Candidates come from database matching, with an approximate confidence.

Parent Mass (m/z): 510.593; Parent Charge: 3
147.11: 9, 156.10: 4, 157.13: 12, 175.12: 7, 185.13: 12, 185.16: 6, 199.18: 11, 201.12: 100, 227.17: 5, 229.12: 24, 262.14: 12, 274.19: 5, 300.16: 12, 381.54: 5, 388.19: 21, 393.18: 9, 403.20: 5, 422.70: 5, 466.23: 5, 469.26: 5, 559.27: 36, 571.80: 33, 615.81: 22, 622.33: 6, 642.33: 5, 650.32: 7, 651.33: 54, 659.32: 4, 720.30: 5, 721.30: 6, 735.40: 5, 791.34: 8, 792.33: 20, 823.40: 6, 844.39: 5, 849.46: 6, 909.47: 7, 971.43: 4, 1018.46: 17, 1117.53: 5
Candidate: DIALVSSH(cam)SAVMDK, 90%
PTMs: carbamidomethylation on H8 | Elemental formula: C64H108N18O23S | Monoisotopic mass: 1528.7555 Da | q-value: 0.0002 | Measured neutral mass: 1528.757 Da
Marked peaks: y1 147.11; y2 262.14; y3 393.18; y6 650.32; y7 844.39; y7^2 422.70; y9 1018.46; y10 1117.53; y10^2 559.27; y11^2 615.81; y12^2 651.33; b2 229.12; b3 300.16; y12-18^2 642.33; a2 201.12; internal IA-28 157.13; internal IA 185.13

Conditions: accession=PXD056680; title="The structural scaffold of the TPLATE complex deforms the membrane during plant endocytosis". Sample species: Arabidopsis thaliana. The protease used was trypsin.